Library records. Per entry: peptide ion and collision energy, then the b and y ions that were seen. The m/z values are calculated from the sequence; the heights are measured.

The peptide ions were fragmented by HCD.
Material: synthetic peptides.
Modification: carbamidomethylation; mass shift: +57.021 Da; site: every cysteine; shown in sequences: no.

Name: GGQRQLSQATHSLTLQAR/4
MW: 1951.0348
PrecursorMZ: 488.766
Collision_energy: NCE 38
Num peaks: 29
115.050 12 b2
175.119 31 y1
200.109 6 b4^2
243.109 4 b3
246.156 15 y2
264.138 2 b5^2
320.680 2 b6^2
364.196 2 b7^2
374.215 35 y3
399.210 34 b4
463.264 21 y8^2
487.299 29 y4
513.788 7 y9^2
527.268 40 b5
549.307 6 y10^2
582.797 2 b11^2
588.346 54 y5
613.338 9 y16^3
626.313 6 b12^2
640.353 15 b6
656.852 6 y12^2
701.430 41 y6
727.385 6 b7
788.462 100 y7
855.443 1 b8
925.521 28 y8
1026.569 11 y9
1027.528 12 b10
1097.606 10 y10

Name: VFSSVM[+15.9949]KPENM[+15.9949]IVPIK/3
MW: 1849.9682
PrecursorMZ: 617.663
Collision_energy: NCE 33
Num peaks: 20
147.113 30 y1
247.144 40 b2
260.197 6 y2
334.176 5 b3
357.250 100 y3
456.318 10 y4
528.792 4 y9^2
569.402 3 y5
592.839 10 y10^2
666.357 22 y11^2
698.336 2 b12^2
715.891 9 y12^2
759.407 15 y13^2
795.407 2 b7
802.923 61 y14^2
830.480 3 y7
876.457 15 y15^2
1021.502 2 b9
1056.576 50 y9
1331.706 5 y11

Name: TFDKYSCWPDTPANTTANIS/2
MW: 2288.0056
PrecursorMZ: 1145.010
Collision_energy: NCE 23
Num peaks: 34
219.134 4 y2
333.177 6 y3
364.150 2 b3
404.214 3 y4
492.245 6 b4
505.262 4 y5
606.309 4 y6
655.309 9 b5
720.352 3 y7
742.341 12 b6
791.389 1 y8
842.359 1 b14^2
888.442 47 y9
892.883 3 b15^2
902.371 18 b7
943.407 3 b16^2
978.925 6 b17^2
989.490 9 y10
1035.947 20 b18^2
1088.451 100 b8
1092.489 45 b19^2
1104.517 1 y11
1185.503 5 b9
1201.570 69 y12
1300.530 12 b10
1387.649 12 y13
1401.578 36 b11
1547.679 2 y14
1569.668 7 b13
1634.712 2 y15
1683.711 7 b14
1784.758 4 b15
1885.806 4 b16
1956.843 3 b17

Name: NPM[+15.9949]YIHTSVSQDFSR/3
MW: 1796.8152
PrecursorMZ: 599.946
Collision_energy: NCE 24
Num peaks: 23
175.119 5 y1
212.103 8 b2
370.172 16 y6^2
386.676 6 b6^2
409.219 22 y3
437.200 8 b7^2
480.716 19 b8^2
513.746 7 y9^2
524.246 43 y4
530.250 15 b9^2
573.766 9 b10^2
582.276 48 y10^2
635.286 7 b5
638.818 15 y11^2
652.305 38 y5
720.349 57 y12^2
739.337 100 y6
772.345 9 b6
793.867 52 y13^2
838.405 28 y7
842.393 20 y14^2
925.437 40 y8
1026.485 15 y9

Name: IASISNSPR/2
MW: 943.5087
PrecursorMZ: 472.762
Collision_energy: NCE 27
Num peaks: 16
175.119 1 y1
185.128 36 b2
272.160 11 b3
280.643 1 y5^2
337.185 2 y6^2
359.204 4 y3
380.701 3 y7^2
385.245 1 b4
416.220 2 y8^2
472.277 1 b5
473.247 10 y4
560.279 56 y5
673.352 16 b7
673.363 16 y6
760.395 100 y7
831.432 37 y8

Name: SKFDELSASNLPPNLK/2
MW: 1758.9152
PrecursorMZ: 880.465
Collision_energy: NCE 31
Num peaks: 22
147.113 19 y1
216.134 18 b2
260.197 16 y2
363.203 10 b3
471.293 14 y4
478.230 8 b4
568.345 100 y5
607.272 10 b5
681.429 9 y6
720.356 10 b6
795.472 3 y7
807.388 4 b7
878.425 4 b8
882.504 18 y8
953.541 13 y9
1040.573 34 y10
1079.500 4 b10
1153.658 16 y11
1192.584 17 b11
1282.700 4 y12
1397.727 4 y13
1544.796 4 y14

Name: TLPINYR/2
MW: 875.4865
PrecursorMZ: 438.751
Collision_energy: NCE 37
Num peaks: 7
175.119 19 y1
215.139 9 b2
331.685 16 y5^2
338.182 9 y2
452.225 60 y3
565.309 61 y4
662.362 100 y5

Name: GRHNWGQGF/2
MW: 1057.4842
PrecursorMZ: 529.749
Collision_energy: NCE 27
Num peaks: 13
166.086 64 y1
214.130 13 b2
223.108 38 y2
351.189 16 b3
354.670 15 b6^2
418.699 100 b7^2
447.210 76 b8^2
465.232 38 b4
594.267 15 y5
651.311 47 b5
708.332 43 b6
836.391 36 b7
893.413 15 b8

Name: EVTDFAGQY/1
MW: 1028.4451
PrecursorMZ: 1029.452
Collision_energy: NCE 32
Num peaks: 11
182.081 9 y1
229.118 57 b2
310.140 25 y2
330.166 19 b3
367.161 16 y3
438.198 17 y4
445.193 100 b4
585.267 9 y5
592.261 49 b5
663.298 33 b6
720.320 12 b7

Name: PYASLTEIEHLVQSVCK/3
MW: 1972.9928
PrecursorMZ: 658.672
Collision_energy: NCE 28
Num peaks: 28
136.075 4 immonium Y
147.113 6 y1
261.123 38 b2
307.143 12 y2
332.160 17 b3
406.212 2 y3
419.193 3 b4
485.761 12 y8^2
493.244 5 y4
532.277 4 b5
550.282 6 y9^2
571.280 9 b10^2
606.824 4 y10^2
621.302 7 y5
627.822 11 b11^2
633.324 3 b6
671.345 4 y11^2
720.371 12 y6
721.869 19 y12^2
741.385 2 b13^2
778.411 12 y13^2
821.927 42 y14^2
833.455 9 y7
857.446 100 y15^2
938.977 45 y16^2
970.514 8 y8
1004.494 3 b9
1099.556 4 y9

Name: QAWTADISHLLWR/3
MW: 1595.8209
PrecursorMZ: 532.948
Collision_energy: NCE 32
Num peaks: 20
175.119 28 y1
200.103 20 b2
361.198 26 y2
362.716 52 y5^2
386.182 4 b3
406.232 49 y6^2
462.774 39 y7^2
474.282 62 y3
520.288 50 y8^2
555.806 77 y9^2
587.366 80 y4
606.330 100 y10^2
699.370 32 y11^2
724.425 60 y5
734.888 6 y12^2
811.457 89 y6
924.541 20 y7
1039.568 31 y8
1110.605 24 y9
1211.653 14 y10